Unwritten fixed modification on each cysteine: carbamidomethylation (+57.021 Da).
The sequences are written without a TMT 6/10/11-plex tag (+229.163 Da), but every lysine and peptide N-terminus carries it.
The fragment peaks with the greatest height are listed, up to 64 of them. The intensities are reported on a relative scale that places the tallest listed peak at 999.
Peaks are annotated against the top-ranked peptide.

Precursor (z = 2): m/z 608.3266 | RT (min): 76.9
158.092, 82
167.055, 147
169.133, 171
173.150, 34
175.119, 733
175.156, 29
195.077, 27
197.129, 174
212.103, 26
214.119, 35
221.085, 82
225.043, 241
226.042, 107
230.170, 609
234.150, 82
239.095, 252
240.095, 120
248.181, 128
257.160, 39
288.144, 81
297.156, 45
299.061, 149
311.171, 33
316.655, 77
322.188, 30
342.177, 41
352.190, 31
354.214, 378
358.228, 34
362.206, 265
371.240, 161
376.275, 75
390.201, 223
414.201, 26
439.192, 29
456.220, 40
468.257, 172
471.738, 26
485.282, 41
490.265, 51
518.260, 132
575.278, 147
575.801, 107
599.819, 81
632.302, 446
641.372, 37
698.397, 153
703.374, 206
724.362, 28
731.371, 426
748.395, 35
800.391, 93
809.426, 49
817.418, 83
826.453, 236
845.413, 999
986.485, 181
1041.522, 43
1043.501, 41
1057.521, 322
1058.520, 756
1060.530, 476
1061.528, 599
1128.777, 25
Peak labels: 175.12 y1, 371.24 y3, 485.28 y4, 641.37 y6, 698.40 y7, 826.45 y8, 390.20 b1, 518.26 b2, 575.28 b3, 632.30 b4, 731.37 b5, 845.41 b6, 158.09 y1-NH3, 257.16 y2-NH3, 354.21 y3-NH3, 468.26 y4-NH3, 809.43 y8-NH3, 362.21 a1, 490.27 a2, 703.37 a5, 817.42 a6, 599.82 precursor-NH3^2+, 169.13 int(PV-CO), 197.13 int(PV), 212.10 int(NP), 214.12 int(VN), 311.17 int(VNP), 342.18 int(QGGV), 230.17 cleaved tag
Potential peptides:
#1 CQGGVNPVR (prob. 99%)
Molecular formula: C47[13C]4H87N16[15N]O15S
Calculated monoisotopic mass: 1214.6393 Da
Precursor error: -0.5 ppm
Matched intensity: 58%
Bond coverage: 7 of 8
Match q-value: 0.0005
Species: Homo sapiens
Order not fixed by the main ion series: P7-V8

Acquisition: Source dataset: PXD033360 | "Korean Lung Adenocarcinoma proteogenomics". Sampled organism(s): Homo sapiens. Sample conditions: material: lung tissue; clinical group: never-smoker lung adenocarcinoma without EGFR or ALK alteration; extract: tryptic peptides, high-pH reversed-phase fraction, global proteome; fraction: 2. The digesting enzyme was trypsin. The peptide ions were fragmented by HCD; the mass spectrometer was Q Exactive.